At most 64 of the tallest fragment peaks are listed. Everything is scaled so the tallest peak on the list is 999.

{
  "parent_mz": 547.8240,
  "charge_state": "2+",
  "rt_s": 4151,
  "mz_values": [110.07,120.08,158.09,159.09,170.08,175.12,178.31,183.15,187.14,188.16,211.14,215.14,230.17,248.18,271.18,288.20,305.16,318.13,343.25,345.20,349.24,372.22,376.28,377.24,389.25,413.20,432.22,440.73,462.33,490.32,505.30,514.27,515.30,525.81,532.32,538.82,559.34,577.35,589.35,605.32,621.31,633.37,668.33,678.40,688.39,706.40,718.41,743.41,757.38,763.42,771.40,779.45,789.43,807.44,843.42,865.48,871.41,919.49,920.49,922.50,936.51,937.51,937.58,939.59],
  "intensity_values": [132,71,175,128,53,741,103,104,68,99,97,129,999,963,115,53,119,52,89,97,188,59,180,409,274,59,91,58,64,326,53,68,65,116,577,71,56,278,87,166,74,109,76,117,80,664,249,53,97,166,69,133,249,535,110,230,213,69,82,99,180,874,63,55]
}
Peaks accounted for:
m/z 175.12: y1
m/z 288.20: y2
m/z 389.25: y3
m/z 605.32: y5
m/z 718.41: y6
m/z 377.24: b1
m/z 490.32: b2
m/z 577.35: b3
m/z 706.40: b4
m/z 807.44: b5
m/z 158.09: y1-NH3
m/z 271.18: y2-NH3
m/z 372.22: y3-NH3
m/z 559.34: b3-H2O
m/z 688.39: b4-H2O
m/z 789.43: b5-H2O
m/z 349.24: a1
m/z 462.33: a2
m/z 678.40: a4
m/z 779.45: a5
m/z 538.82: p-H2O++
m/z 318.13: internal SET
m/z 120.08: imm(F)
m/z 230.17: whole tag
Assignment: (tmt)-FISETLR
Conf.: 0.99
Alternatives: nothing close
Modified residues: a TMT 6/10/11-plex tag on the N-terminus
Elemental formula: C47[13C]4H84N11[15N]O14
From protein: Plectin (Plec, Q9QXS1)
Location: 1481-1487
Species: Mus musculus
Measured neutral mass: 1093.633 Da

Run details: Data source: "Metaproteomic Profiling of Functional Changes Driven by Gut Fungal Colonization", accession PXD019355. The material is from Mus musculus. Gnotobiotic mice were colonized with a bacterial consortium, a fungal consortium, both, or kept germ-free to study how gut fungi change the host proteome. Jejunal tissue was analysed with TMT 6-plex labelling, with several samples mixed in each run. Jejunal tissue lysed by bead-beating, trypsin digested, TMT 6-plex labelled, C18 nanoLC 120 min gradient, Orbitrap Fusion Lumos with MS2 and MS3 (SPS) acquisition. The sample: material: jejunal tissue. The peptides come from proteins digested with trypsin. Fragment spectra were generated by HCD and measured on Orbitrap Fusion Lumos.